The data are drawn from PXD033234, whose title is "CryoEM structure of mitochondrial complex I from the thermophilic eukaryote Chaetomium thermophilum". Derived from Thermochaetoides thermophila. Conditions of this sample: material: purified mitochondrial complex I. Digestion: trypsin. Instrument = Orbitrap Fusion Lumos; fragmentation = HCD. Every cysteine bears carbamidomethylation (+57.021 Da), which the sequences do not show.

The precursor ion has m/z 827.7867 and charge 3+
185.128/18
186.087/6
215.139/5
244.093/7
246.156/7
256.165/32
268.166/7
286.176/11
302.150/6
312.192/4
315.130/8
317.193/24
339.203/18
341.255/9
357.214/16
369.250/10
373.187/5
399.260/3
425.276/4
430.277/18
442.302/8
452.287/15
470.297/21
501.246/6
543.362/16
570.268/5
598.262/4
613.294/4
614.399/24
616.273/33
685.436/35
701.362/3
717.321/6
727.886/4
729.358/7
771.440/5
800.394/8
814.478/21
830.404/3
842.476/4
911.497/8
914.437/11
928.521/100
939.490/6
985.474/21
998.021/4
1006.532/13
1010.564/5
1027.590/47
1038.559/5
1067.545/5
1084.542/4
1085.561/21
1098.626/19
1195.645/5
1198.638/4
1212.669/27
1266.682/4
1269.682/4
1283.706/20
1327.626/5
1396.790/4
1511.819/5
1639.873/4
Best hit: LAALTPGFAGADIANAVNEAALIAAR (confidence 99%)
Chemical formula: C110H181N31O34
Precursor mass error: -0.2 ppm
Explained intensity: 81%
Cleavages seen: 20 of 25
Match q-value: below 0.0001
Measured neutral mass: 2480.338 Da
Order taken from the database: L1-A2, P6-F8, G10-A11, A25-R26
Marked peaks: b2 185.128, int AN 186.087, int LT 215.139, int NE 244.093, y2 246.156, b3 256.165, int ALT-H2O 268.166, int ALT 286.176, int PGF 302.150, int LTP 312.192, int NEA 315.130, y3 317.193, a4 341.255, int AALT 357.214, b4 369.250, int PGFA 373.187, y4 430.277, a5 442.302, b5-H2O 452.287, b5 470.297, int PGFAGA 501.246, y5 543.362, y6 614.399, y7 685.436, b8 771.440, y8 814.478, b9 842.476, y9-NH3 911.497, y9 928.521, y21-NH3(2+) 998.021, y21(2+) 1006.532, y10-NH3 1010.564, y10 1027.590, b12-H2O 1067.545, b12 1085.561, y11 1098.626, y12-NH3 1195.645, b13 1198.638, y12 1212.669, y13-NH3 1266.682, b14 1269.682, y13 1283.706, y14 1396.790, y15 1511.819, y17 1639.873